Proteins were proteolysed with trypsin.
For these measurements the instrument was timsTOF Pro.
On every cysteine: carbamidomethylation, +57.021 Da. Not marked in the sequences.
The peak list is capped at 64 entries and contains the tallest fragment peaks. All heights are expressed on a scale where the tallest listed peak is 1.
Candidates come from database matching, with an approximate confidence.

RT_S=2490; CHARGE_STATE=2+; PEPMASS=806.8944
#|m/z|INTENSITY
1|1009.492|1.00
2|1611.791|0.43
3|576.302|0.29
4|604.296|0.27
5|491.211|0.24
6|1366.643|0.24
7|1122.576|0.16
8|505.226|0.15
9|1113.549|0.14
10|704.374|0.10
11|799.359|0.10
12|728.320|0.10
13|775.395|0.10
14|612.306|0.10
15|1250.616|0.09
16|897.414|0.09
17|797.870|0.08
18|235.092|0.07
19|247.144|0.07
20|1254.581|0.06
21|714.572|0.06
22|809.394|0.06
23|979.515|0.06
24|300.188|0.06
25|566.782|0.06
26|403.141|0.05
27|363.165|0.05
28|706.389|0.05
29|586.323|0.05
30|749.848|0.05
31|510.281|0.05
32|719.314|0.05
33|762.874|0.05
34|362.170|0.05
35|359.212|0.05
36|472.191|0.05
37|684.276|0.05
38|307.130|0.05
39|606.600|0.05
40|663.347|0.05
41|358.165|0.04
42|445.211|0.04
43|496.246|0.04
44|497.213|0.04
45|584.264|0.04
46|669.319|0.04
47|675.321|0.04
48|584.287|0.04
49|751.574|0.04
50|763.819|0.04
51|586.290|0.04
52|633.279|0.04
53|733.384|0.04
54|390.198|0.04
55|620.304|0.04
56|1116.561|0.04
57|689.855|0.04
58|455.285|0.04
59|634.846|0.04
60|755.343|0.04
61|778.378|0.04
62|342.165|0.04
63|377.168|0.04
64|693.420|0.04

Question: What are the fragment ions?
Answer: 235.092 = y2 +SE; 377.168 = y4 +AA; 728.320 = y7 +HVD; 799.359 = y8 +A; 1009.492 = y10 +PI; 1122.576 = y11 +L; 1366.643 = y13 +DE; 247.144 = b2 +FV; 362.170 = b3 +D; 491.211 = b4 +E; 604.296 = b5 +L; 689.855 = b13(2+); 496.246 = y10-H2O(2+); 586.290 = b5-H2O; 576.302 = a5

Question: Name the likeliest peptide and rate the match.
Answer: FVDELPIAHVDAASE
Probability: 99%

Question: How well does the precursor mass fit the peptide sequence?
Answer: Calculated m/z 806.8963 implies an error of -2.4 ppm.